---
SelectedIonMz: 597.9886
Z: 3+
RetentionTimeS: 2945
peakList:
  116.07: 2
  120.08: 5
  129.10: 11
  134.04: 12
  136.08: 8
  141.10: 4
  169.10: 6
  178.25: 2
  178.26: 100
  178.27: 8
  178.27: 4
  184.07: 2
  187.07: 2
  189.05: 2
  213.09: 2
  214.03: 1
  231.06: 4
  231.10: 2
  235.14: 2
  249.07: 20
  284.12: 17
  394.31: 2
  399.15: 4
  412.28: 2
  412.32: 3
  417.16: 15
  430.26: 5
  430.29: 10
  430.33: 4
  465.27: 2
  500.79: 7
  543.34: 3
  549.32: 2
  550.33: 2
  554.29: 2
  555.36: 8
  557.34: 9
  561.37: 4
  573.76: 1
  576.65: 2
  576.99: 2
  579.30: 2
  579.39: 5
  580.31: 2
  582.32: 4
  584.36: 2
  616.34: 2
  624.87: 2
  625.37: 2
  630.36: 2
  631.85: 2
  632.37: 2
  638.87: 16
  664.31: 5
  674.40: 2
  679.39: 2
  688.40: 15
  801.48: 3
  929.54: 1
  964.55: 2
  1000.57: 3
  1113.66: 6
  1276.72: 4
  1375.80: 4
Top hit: KKGSITSVQAIYVPADD 99%
Formula: C79H130N20O27
Theoretical neutral mass: 1790.9414 Da
Mass error: +1.4 ppm
Explained intensity: 41%
Cleavages seen: 9 of 16
Protein match: ATP synthase F(1) complex subunit beta, mitochondrial (ATP5F1B, P06576)
Location: 350-366
Taxon: Homo sapiens
Annotation: b2++ (129.10), y1 (134.04), imm. Y (136.08), y2-H2O (231.06), y2 (249.07), int(PAD) (284.12), y4-H2O (399.15), y4 (417.16), b9++ (465.27), b10++ (500.79), b11++ (557.34), b12++ (638.87), b13-H2O++ (679.39), b13++ (688.40), b8 (801.48), b9 (929.54), b10 (1000.57), b11 (1113.66), b12 (1276.72), b13 (1375.80)

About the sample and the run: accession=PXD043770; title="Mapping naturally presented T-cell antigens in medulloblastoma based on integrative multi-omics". Organism: Homo sapiens. Sample conditions: material: brain tumor tissue; clinical group: medulloblastoma; extract: HLA class II immunoprecipitation (Tü39 and L243). The peptides were not produced by a protease digestion step. The fragmentation method was HCD, and the measurements were made on Orbitrap Fusion Lumos.